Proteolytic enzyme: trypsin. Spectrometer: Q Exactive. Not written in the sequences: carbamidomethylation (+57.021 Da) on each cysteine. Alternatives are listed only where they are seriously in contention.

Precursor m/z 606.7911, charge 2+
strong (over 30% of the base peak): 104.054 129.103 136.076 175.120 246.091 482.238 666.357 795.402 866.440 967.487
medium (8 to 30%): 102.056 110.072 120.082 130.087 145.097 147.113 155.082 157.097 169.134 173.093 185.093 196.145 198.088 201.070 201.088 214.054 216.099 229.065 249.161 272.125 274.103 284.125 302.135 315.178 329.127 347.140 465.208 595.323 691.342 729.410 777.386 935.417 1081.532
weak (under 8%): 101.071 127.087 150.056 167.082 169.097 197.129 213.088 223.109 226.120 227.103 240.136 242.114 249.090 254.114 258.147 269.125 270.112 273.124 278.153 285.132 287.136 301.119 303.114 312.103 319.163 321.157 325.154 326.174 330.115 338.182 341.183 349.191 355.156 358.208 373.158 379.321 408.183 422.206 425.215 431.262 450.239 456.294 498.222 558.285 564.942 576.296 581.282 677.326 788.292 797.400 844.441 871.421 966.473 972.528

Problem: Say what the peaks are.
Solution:
ion	m/z
y1 +R	175.12
y2 +Y	338.18
y3 +S	425.22
y4 +G	482.24
y5 +L	595.32
y6 +A	666.36
y7 +E	795.40
y8 +A	866.44
y9 +T	967.49
y10 +N	1081.53
b2 +MN	246.09
b3 +T	347.14
y2-NH3	321.16
y4-NH3	465.21
y7-H2O	777.39
b2-NH3	229.07
b3-H2O	329.13
b3-NH3	330.12
int TA-CO	145.10
int TA-H2O	155.08
int TA	173.09
int NT-H2O	198.09
int AE	201.09
int NT	216.10
int LGS-H2O	240.14
int AEA-H2O	254.11
int LGS	258.15
int NTA-H2O	269.13
int AEA	272.13
int TAE-H2O	284.13
int NTA	287.14
int TAE	302.14
imm. E	102.06
imm. M	104.05
imm. Y	136.08

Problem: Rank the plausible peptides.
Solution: MNTAEALGSYR 99%
Probable co-eluting peptide: TM[Oxidation]SANLMTAMK (2+, m/z 607.79): y1 147.11, b2 249.09, y2 278.15, y3 349.19, y4 450.24, y5 581.28, y9 966.47